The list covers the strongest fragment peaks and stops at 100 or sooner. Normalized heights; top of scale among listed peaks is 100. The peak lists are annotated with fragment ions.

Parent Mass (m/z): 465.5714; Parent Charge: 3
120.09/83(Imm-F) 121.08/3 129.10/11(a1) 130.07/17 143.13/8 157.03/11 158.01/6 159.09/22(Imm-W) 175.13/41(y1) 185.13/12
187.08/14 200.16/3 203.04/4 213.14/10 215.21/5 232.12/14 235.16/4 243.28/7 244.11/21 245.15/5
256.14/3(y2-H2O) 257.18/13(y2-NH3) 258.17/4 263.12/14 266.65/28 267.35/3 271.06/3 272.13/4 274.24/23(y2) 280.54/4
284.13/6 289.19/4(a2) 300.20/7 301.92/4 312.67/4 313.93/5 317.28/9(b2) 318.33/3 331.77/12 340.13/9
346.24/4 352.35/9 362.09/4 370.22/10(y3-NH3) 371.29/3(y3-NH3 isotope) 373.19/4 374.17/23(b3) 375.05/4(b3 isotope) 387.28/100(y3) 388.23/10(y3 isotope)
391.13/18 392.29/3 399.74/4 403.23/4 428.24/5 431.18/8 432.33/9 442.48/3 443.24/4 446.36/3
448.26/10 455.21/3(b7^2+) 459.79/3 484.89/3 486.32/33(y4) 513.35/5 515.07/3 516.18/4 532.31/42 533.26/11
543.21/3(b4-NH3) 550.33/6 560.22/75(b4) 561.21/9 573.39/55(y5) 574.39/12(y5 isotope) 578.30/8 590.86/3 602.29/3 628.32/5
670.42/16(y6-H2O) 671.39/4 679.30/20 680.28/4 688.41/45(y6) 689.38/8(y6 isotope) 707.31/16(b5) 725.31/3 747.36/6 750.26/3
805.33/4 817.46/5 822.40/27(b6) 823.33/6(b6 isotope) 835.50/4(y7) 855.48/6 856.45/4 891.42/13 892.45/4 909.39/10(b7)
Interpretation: RC(cam)GWFDSVLVR
Probability correct: 0.99
Modified residues: carbamidomethylation on C2; Formula: C62H95N19O16S; Explained intensity: 56%; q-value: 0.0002; Source protein: Adenylosuccinate synthetase (purA, A0ABU5LM32); Neutral mass: 1393.692 Da

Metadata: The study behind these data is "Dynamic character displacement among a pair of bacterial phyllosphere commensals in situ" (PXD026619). Organisms in this study: Rhizobium sp. Leaf68 and Sphingomonas sp. Leaf257. enzyme=trypsin. Acquisition details: instrument Orbitrap Fusion, fragmentation HCD. Low-resolution MS/MS; allow 0.5 m/z on fragment masses.